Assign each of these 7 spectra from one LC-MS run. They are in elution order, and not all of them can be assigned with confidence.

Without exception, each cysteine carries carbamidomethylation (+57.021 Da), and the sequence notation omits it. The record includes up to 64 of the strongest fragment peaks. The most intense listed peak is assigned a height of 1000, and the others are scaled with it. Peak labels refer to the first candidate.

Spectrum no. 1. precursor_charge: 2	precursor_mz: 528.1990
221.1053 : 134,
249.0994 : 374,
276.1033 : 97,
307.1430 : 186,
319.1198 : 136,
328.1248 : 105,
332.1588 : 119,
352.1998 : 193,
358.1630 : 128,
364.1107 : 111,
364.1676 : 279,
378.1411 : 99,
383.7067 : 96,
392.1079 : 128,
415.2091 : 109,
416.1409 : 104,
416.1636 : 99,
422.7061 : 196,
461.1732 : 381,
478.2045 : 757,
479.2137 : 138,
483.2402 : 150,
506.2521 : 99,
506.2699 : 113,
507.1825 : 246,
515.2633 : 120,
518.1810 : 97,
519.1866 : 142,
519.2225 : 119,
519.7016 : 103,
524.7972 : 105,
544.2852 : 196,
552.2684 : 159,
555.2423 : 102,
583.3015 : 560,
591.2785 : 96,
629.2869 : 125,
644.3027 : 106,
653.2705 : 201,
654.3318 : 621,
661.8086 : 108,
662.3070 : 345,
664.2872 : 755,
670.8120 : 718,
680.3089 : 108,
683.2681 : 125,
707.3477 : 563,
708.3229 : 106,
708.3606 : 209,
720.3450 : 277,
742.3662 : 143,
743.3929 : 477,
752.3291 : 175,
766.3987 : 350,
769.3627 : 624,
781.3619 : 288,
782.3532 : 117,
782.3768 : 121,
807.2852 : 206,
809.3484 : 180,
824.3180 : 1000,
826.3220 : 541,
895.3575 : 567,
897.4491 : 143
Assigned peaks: 307.1430 -> y2 | 364.1676 -> y3 | 478.2045 -> y4 | 664.2872 -> y5 | 824.3180 -> y6 | 895.3575 -> y7 | 392.1079 -> b3 | 461.1732 -> y4-17 | 807.2852 -> y6-17 | 364.1107 -> a3 | 519.1866 -> precursor-18^2 | 518.1810 -> internal-CWNG
Call: CACWNGCK
Est. probability: 99%
Competing matches: none found
Formula: C41H62N14O13S3; Calculated monoisotopic mass: 1054.3783 Da; Error: +4.9 ppm; Residues whose order the peaks leave open: C7-K8

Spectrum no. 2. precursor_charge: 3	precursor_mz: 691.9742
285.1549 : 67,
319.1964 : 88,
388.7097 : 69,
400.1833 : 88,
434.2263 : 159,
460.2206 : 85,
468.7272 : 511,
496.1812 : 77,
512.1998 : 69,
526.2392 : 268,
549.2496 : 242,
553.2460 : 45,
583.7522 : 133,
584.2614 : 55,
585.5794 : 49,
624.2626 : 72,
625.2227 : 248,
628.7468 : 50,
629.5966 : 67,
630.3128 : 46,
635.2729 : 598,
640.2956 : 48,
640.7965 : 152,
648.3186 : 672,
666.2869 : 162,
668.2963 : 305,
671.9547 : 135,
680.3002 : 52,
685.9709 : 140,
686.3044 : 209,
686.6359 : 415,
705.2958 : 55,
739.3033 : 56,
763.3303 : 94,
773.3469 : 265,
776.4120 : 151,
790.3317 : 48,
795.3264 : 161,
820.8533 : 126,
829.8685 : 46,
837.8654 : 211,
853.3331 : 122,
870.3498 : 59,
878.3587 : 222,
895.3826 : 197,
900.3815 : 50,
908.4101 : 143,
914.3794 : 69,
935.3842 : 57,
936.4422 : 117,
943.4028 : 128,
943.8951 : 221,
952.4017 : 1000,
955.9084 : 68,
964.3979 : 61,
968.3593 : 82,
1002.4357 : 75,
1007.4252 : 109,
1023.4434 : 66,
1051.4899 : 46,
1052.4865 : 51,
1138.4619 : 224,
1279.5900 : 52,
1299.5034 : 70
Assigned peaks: 319.1964 -> y3 | 434.2263 -> y4 | 549.2496 -> y5 | 648.3186 -> y6 | 776.4120 -> y7 | 388.7097 -> y7^2 | 936.4422 -> y8 | 468.7272 -> y8^2 | 526.2392 -> y9^2 | 583.7522 -> y10^2 | 1279.5900 -> y11 | 640.2956 -> y11^2 | 773.3469 -> y13^2 | 837.8654 -> y14^2 | 895.3826 -> y15^2 | 952.4017 -> y16^2 | 635.2729 -> y16^3 | 668.2963 -> y17^3 | 285.1549 -> b3 | 400.1833 -> b4 | 666.2869 -> b6 | 795.3264 -> b7 | 908.4101 -> b8 | 1023.4434 -> b9 | 1138.4619 -> b10 | 763.3303 -> b13^2 | 820.8533 -> b14^2 | 878.3587 -> b15^2 | 964.3979 -> b17^2 | 630.3128 -> y6-18 | 460.2206 -> y8-17^2 | 943.4028 -> y16-18^2 | 943.8951 -> y16-17^2 | 512.1998 -> b5-17 | 705.2958 -> b12-17^2 | 685.9709 -> precursor-18^3 | 686.3044 -> precursor-17^3 | 496.1812 -> internal-NDEH | 686.6359 -> precursor-17^3 13C
Call: AVNDEHELDDCKVDDATK
Est. probability: 99%
Competing matches: none found
Formula: C83H132N24O36S; Calculated monoisotopic mass: 2072.8957 Da; Error: +2.5 ppm; Residues whose order the peaks leave open: A16-T17

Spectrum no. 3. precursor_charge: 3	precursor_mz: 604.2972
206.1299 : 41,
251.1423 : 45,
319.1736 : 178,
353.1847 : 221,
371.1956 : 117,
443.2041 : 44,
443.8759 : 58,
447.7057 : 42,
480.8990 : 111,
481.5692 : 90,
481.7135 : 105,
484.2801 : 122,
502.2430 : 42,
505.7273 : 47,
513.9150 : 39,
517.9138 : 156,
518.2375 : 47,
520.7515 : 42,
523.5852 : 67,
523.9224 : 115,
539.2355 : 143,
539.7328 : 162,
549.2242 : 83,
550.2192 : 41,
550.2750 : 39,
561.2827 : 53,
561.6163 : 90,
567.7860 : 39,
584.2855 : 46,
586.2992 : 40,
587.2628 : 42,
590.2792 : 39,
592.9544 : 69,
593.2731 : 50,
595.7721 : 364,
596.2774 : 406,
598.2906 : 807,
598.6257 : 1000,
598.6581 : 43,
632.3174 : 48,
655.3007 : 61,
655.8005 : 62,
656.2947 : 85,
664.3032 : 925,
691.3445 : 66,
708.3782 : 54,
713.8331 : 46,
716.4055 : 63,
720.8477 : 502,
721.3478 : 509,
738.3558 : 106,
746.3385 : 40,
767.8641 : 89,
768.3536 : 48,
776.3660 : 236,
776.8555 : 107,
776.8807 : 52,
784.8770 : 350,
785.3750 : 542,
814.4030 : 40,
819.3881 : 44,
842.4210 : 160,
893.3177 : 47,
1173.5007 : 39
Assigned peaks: 319.1736 -> y3 | 549.2242 -> y5 | 481.7135 -> y8^2 | 539.2355 -> y9^2 | 595.7721 -> y10^2 | 664.3032 -> y11^2 | 720.8477 -> y12^2 | 480.8990 -> y12^3 | 784.8770 -> y13^2 | 523.5852 -> y13^3 | 561.2827 -> y14^3 | 371.1956 -> b3 | 484.2801 -> b4 | 1173.5007 -> y10-17 | 587.2628 -> y10-17^2 | 655.3007 -> y11-18^2 | 655.8005 -> y11-17^2 | 776.3660 -> y13-17^2 | 353.1847 -> b3-18 | 716.4055 -> b6-18 | 738.3558 -> b12-17^2 | 598.2906 -> precursor-18^3 | 598.6257 -> precursor-17^3 | 523.9224 -> y13^3 13C | 539.7328 -> y9^2 13C | 561.6163 -> y14^3 13C | 596.2774 -> y10^2 13C | 721.3478 -> y12^2 13C | 785.3750 -> y13^2 13C
Call: ELQLHIDQERDDGSR
Est. probability: 99%
Competing matches: none found
Formula: C73H119N25O29; Calculated monoisotopic mass: 1809.8606 Da; Error: +5.1 ppm; Residues whose order the peaks leave open: Q8-R10, G13-R15

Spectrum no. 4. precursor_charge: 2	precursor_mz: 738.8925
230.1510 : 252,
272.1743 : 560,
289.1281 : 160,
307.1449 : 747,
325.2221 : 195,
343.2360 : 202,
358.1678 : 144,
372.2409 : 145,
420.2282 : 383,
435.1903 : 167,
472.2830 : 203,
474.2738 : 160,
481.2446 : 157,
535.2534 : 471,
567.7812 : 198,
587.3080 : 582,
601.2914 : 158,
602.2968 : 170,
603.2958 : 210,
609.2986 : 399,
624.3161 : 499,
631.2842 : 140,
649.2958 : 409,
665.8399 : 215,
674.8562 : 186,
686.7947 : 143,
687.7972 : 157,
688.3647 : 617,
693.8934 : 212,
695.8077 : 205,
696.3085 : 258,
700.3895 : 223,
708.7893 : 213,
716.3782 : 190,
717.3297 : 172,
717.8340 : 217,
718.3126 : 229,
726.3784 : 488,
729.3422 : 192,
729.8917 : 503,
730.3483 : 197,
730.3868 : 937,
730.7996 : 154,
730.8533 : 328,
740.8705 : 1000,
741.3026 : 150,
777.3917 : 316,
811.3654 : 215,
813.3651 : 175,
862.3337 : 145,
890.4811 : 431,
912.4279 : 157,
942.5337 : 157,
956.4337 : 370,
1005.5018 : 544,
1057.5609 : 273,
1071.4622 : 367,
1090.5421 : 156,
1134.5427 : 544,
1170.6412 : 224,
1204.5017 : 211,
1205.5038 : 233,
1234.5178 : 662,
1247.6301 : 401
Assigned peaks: 307.1449 -> y2 | 420.2282 -> y3 | 535.2534 -> y4 | 649.2958 -> y5 | 777.3917 -> y6 | 890.4811 -> y7 | 1005.5018 -> y8 | 1134.5427 -> y9 | 567.7812 -> y9^2 | 1247.6301 -> y10 | 624.3161 -> y10^2 | 688.3647 -> y11^2 | 230.1510 -> b2 | 343.2360 -> b3 | 472.2830 -> b4 | 587.3080 -> b5 | 700.3895 -> b6 | 942.5337 -> b8 | 1057.5609 -> b9 | 1170.6412 -> b10 | 665.8399 -> b11^2 | 631.2842 -> y5-18 | 325.2221 -> b3-18 | 729.8917 -> precursor-18^2 | 730.3868 -> precursor-17^2
Call: TKLEDLKNDICK
Est. probability: 99%
Competing matches: none found
Formula: C62H109N17O22S; Calculated monoisotopic mass: 1475.7654 Da; Error: +3.4 ppm; Residues whose order the peaks leave open: none
Further peaks fit a co-eluting peptide: TELHQSDMFDPR (2+, m/z 738.33): 272.1743 -> y2 | 481.2446 -> b4 | 609.2986 -> b5 | 811.3654 -> b7 | 1204.5017 -> b10

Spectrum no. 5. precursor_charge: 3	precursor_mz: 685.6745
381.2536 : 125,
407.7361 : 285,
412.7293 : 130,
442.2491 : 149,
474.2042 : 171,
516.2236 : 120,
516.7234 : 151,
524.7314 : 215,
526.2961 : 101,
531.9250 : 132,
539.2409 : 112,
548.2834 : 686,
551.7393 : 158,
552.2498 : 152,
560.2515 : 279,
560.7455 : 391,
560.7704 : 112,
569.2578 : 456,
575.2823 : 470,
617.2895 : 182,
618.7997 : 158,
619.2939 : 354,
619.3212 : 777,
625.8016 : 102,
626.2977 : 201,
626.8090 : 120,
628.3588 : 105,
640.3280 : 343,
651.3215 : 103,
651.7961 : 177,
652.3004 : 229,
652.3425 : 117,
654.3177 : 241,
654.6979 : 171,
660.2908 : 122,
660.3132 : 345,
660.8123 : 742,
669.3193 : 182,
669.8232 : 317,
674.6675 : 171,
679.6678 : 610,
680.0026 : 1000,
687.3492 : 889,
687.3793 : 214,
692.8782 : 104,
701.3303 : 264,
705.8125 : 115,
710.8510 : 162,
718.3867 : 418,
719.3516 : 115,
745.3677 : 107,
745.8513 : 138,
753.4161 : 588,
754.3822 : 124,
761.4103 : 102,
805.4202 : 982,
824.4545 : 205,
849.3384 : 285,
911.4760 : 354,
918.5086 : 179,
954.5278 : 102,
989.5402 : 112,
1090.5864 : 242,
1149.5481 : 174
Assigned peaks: 548.2834 -> y4 | 619.3212 -> y5 | 718.3867 -> y6 | 805.4202 -> y7 | 918.5086 -> y8 | 989.5402 -> y9 | 1090.5864 -> y10 | 569.2578 -> b10^2 | 625.8016 -> b11^2 | 669.3193 -> b12^2 | 754.3822 -> b14^2 | 849.3384 -> b7-17 | 474.2042 -> b8-18^2 | 524.7314 -> b9-18^2 | 560.2515 -> b10-18^2 | 560.7455 -> b10-17^2 | 617.2895 -> b11-17^2 | 660.3132 -> b12-18^2 | 660.8123 -> b12-17^2 | 745.3677 -> b14-18^2 | 745.8513 -> b14-17^2 | 679.6678 -> precursor-18^3 | 680.0026 -> precursor-17^3
Call: QENYHGHVTALSVAPEFR
Est. probability: 90%
Competing matches: none found
Formula: C91H135N27O28; Calculated monoisotopic mass: 2053.9970 Da; Error: +2.3 ppm; Residues whose order the peaks leave open: Q1-V8, P15-R18

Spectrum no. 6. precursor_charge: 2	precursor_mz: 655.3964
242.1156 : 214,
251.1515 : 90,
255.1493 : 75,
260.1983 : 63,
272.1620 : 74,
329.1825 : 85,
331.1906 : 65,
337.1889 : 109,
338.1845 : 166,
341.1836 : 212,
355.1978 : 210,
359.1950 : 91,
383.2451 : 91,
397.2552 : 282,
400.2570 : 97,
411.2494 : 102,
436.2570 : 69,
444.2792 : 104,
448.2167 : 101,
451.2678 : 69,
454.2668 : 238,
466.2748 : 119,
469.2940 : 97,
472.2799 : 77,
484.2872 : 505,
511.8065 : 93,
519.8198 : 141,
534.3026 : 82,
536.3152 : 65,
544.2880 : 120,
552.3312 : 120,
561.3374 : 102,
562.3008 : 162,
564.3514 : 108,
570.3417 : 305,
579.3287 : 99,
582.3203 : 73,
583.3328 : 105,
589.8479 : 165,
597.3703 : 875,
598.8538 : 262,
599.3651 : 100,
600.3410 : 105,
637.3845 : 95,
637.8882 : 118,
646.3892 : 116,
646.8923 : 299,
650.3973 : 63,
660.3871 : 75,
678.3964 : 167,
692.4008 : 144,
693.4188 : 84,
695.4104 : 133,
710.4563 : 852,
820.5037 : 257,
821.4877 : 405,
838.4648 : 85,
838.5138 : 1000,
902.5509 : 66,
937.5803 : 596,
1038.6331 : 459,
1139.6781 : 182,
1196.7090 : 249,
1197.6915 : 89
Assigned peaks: 260.1983 -> y2 | 397.2552 -> y3 | 484.2872 -> y4 | 597.3703 -> y5 | 710.4563 -> y6 | 838.5138 -> y7 | 937.5803 -> y8 | 469.2940 -> y8^2 | 1038.6331 -> y9 | 519.8198 -> y9^2 | 1139.6781 -> y10 | 570.3417 -> y10^2 | 1196.7090 -> y11 | 598.8538 -> y11^2 | 272.1620 -> b3 | 472.2799 -> b5 | 600.3410 -> b6 | 466.2748 -> y4-18 | 693.4188 -> y6-17 | 820.5037 -> y7-18 | 821.4877 -> y7-17 | 411.2494 -> y7-17^2 | 561.3374 -> y10-18^2 | 589.8479 -> y11-18^2 | 355.1978 -> b4-18 | 454.2668 -> b5-18 | 582.3203 -> b6-18 | 695.4104 -> b7-18 | 444.2792 -> a5 | 646.3892 -> precursor-18^2 | 646.8923 -> precursor-17^2 | 251.1515 -> internal-HI | 329.1825 -> internal-TVQ | 338.1845 -> internal-LSH | 359.1950 -> internal-GTTV | 451.2678 -> internal-ILSH
Call: IGTTVQILSHIK
Est. probability: 99%
Competing matches: none found
Formula: C59H104N16O17; Calculated monoisotopic mass: 1308.7765 Da; Error: +1.3 ppm; Residues whose order the peaks leave open: I11-K12

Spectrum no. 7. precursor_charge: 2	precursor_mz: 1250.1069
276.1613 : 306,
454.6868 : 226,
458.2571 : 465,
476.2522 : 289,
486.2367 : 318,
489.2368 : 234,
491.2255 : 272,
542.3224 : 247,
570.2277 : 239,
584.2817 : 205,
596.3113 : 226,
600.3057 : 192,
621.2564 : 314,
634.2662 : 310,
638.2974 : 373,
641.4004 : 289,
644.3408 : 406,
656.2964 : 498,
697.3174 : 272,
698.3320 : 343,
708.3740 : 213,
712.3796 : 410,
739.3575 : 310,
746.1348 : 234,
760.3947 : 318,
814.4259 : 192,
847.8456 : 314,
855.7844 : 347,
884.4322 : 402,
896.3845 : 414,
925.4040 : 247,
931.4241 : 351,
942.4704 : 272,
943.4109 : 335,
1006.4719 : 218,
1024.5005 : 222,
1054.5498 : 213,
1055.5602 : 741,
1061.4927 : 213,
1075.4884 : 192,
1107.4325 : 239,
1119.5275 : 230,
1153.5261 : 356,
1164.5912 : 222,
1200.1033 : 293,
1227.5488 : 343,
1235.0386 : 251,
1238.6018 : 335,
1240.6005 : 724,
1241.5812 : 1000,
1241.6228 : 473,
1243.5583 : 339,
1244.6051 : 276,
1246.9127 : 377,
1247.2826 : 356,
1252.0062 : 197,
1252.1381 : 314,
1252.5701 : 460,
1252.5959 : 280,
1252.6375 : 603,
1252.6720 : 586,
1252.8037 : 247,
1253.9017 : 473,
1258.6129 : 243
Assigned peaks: 276.1613 -> y2 | 760.3947 -> y6 | 656.2964 -> b5 | 943.4109 -> b8 | 491.2255 -> b4-18 | 638.2974 -> b5-18 | 925.4040 -> b8-18 | 1238.6018 -> b11-18 | 1241.5812 -> precursor-17^2
Call: EHIEFATDSLLPEQEQEINTR
Est. probability: 60%
Competing matches: none found

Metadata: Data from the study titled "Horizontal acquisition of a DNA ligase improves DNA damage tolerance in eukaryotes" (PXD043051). The sample was obtained from Adineta vaga. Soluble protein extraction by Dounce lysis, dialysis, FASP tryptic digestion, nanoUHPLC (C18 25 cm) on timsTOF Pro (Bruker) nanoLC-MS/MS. The sample: material: whole animal soluble protein extract. Proteolytic enzyme: trypsin. The measurements were made on timsTOF Pro.